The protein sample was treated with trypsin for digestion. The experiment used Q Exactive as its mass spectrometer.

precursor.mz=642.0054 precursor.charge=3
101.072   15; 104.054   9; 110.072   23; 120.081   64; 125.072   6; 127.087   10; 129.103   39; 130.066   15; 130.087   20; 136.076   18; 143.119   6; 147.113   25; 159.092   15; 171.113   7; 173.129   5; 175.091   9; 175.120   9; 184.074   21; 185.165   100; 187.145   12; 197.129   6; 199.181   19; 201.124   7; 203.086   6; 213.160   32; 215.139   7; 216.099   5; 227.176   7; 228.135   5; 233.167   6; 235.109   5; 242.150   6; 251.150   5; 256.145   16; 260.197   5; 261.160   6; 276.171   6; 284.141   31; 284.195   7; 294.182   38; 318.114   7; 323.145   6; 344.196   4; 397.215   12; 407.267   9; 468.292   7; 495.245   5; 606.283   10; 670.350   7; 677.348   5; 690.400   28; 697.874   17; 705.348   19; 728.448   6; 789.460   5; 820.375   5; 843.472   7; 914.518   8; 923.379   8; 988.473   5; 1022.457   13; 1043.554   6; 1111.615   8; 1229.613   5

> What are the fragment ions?
147.113 y1 +K | 294.182 y2 +F | 407.267 y3 +I | 690.400 y5 +PW | 789.460 y6 +V | 1111.615 y9 +GHQ | 697.874 y11^2 +PW | 213.160 b2 +IV | 284.195 b3 +A | 129.103 y1-18 | 130.087 y1-17 | 276.171 y2-18 | 185.165 a2 | 143.119 int(VA-28) | 171.113 int(VA) | 175.091 int(AM-28) | 197.129 int(VP) | 203.086 int(AM) | 228.135 int(QV) | 233.167 int(IF-28) | 256.145 int(PW-28) | 261.160 int(IF) | 284.141 int(PW) | 318.114 int(AMD) | 323.145 int(GHQ) | 606.283 int(PWGHQ) | 705.348 int(PWGHQV) | 101.072 immonium Q | 104.054 immonium M | 110.072 immonium H | 120.081 immonium F | 159.092 immonium W

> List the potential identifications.
IVAMDPWGHQVPWIFK
Assignment confidence: confident, 99%

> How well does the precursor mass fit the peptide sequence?
That is an error of +4.1 ppm, since the calculated m/z is 642.0028.

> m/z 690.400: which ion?
Peak m/z 690.400 -> y5: the last 5 residues (PWIFK), charge 1+.